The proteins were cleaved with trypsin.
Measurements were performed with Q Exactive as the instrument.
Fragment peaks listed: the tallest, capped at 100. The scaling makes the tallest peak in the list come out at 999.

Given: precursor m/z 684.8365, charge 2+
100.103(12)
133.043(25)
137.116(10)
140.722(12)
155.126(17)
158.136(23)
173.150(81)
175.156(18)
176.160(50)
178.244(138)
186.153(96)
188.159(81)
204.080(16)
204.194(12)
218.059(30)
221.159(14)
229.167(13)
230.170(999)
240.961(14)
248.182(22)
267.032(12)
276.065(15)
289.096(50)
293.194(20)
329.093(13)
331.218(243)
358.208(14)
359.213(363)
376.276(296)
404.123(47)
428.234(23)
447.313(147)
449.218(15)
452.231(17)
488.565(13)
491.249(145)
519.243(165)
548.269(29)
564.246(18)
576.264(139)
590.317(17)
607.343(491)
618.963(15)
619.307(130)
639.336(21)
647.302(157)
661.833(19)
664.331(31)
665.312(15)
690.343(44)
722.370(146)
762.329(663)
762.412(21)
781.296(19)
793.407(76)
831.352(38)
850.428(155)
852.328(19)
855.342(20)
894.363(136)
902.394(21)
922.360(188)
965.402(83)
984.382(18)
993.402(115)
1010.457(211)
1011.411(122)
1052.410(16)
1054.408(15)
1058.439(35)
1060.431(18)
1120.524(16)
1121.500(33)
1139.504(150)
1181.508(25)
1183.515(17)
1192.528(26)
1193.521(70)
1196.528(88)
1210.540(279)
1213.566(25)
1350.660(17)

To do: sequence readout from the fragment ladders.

Precursor (2+) at m/z 684.8365: neutral mass 1367.658 Da.

We read the y series from the C-terminus, starting from water plus a proton (19.018):
y1 376.276: +357.258 = K(+229.16)
y2 447.313: +71.037 = A
y3 607.343: +160.030 = C(+57.02)
y4 722.370: +115.027 = D
y5 793.407: +71.037 = A
y6 850.428: +57.021 = G
y7 1010.457: +160.029 = C(+57.02)
From the last y ion to the whole peptide (MH+): 358.21 = E with the terminal +229.16

Series: b; read from: N-terminus; start: a proton (1.007):
b1 359.213: +358.206 = E with the terminal +229.16
b2 519.243: +160.030 = C(+57.02)
b3 576.264: +57.021 = G
b4 647.302: +71.038 = A
b5 762.329: +115.027 = D
b6 922.360: +160.031 = C(+57.02)
b7 993.402: +71.042 = A
Between the last b ion and the whole peptide (MH+ - H2O): 357.25 = K(+229.16)

Peptide match [TMT6plex]-EC[Carbamidomethyl]GADC[Carbamidomethyl]AK[TMT6plex]; calc. mass 1367.658 Da.

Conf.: 99%
Peak assignments: 230.170 -> whole tag; 762.329 -> b5; 607.343 -> y3; 359.213 -> b1; 376.276 -> y1; 331.218 -> a1; 1010.457 -> y7; 922.360 -> b6; 519.243 -> b2; 647.302 -> b4; 850.428 -> y6; 447.313 -> y2; 722.370 -> y4; 491.249 -> a2; 576.264 -> b3; 894.363 -> a6; 619.307 -> a4; 993.402 -> b7; 965.402 -> a7; 793.407 -> y5; 289.096 -> internal C[Carbamidomethyl]GA; 404.123 -> internal C[Carbamidomethyl]GAD; 218.059 -> internal C[Carbamidomethyl]G; 548.269 -> a3; 133.043 -> immonium C(cam); 590.317 -> y3-NH3; 276.065 -> internal DC[Carbamidomethyl]